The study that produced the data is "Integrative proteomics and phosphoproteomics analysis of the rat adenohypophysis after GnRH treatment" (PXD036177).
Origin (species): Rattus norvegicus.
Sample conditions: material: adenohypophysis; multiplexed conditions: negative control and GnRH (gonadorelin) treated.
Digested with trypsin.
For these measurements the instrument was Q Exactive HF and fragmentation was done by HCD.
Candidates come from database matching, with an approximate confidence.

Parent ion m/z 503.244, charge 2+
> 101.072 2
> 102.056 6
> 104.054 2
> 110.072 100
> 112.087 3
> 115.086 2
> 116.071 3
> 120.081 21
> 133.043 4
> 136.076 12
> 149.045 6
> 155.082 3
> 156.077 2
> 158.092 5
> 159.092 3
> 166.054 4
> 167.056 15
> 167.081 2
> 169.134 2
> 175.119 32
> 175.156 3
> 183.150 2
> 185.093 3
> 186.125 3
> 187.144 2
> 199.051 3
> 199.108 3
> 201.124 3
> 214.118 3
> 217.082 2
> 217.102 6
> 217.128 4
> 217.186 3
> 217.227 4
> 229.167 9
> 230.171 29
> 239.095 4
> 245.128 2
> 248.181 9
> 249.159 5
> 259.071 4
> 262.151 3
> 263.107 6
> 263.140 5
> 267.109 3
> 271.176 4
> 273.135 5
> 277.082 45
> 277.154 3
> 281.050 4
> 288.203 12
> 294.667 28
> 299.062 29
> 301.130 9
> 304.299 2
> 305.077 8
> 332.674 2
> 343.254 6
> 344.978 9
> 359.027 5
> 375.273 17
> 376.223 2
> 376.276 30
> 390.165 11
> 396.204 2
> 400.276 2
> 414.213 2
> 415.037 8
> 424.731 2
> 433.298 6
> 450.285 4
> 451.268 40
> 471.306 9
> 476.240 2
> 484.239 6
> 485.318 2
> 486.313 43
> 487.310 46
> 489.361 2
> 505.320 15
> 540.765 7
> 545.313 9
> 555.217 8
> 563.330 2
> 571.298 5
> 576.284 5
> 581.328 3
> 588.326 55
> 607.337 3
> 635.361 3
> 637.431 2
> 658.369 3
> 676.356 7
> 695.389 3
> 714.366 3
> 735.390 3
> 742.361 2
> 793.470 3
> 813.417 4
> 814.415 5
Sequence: (ac)-M(ox)DIHYLR
Certainty: very likely
Theoretical neutral mass: 1004.4750 Da | Explained intensity: 43% | Cleavages seen: 5 of 6 | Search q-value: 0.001 | From protein: CCR4-NOT transcription complex subunit 2 (Cnot2, A6IGN2) | Residues: 1-7 | Observed mass: 1004.473 Da | Residues whose order the peaks leave open: M1-D2
Marked peaks: 104.054 [imm(M)], 110.072 [imm(H)], 112.087 [imm(R-17)], 136.076 [imm(Y)], 158.092 [y1-17], 175.119 [y1], 249.159 [internal YL-28], 271.176 [y2-17], 273.135 [internal HY-28], 277.082 [a2], 277.154 [internal YL], 288.203 [y2], 294.667 [y4(2+)], 301.130 [internal HY], 305.077 [b2], 390.165 [a3], 414.213 [internal IHY], 451.268 [y3], 555.217 [b4], 571.298 [y4-17], 588.326 [y4]